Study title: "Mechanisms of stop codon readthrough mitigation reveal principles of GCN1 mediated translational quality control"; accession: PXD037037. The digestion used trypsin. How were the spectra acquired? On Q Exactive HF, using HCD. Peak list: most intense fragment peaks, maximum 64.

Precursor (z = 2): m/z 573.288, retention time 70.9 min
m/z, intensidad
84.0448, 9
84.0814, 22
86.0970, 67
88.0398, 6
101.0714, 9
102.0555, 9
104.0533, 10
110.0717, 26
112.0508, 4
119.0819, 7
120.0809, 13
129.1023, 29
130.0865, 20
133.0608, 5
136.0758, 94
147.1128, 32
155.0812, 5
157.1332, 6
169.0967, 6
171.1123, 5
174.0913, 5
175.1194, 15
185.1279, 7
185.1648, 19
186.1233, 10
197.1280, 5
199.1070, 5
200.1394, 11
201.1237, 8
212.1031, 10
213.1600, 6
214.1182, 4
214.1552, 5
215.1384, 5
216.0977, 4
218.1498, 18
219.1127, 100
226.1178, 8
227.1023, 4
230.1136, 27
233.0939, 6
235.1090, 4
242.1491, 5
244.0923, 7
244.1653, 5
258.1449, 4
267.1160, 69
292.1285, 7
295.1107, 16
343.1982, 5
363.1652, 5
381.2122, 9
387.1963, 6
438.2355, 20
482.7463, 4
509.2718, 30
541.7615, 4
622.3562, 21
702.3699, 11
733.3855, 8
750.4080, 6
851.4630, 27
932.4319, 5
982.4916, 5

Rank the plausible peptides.
* YMTQIAGYAK | very high

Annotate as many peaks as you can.
84.04 [immonium Q-NH3]; 84.08 [immonium K-NH3]; 86.10 [immonium L/I]; 101.07 [immonium Q]; 104.05 [immonium M]; 129.10 [y1-H2O]; 130.09 [y1-NH3]; 136.08 [immonium Y]; 147.11 [y1]; 157.13 [int(IA-CO)]; 185.13 [int(IA)]; 200.14 [y2-H2O]; 201.12 [y2-NH3]; 212.10 [int(TQ-H2O)]; 214.16 [int(QI-CO)]; 218.15 [y2]; 230.11 [int(TQ)]; 233.09 [int(MT)]; 235.11 [int(YA)]; 242.15 [int(QI)]; 267.12 [a2]; 292.13 [int(AGY)]; 295.11 [b2]; 343.20 [int(TQI)]; 363.17 [int(AGYA)]; 381.21 [y3]; 438.24 [y4]; 482.75 [y9-H2O++]; 509.27 [y5]; 622.36 [y6]; 733.39 [y7-NH3]; 750.41 [y7]; 851.46 [y8]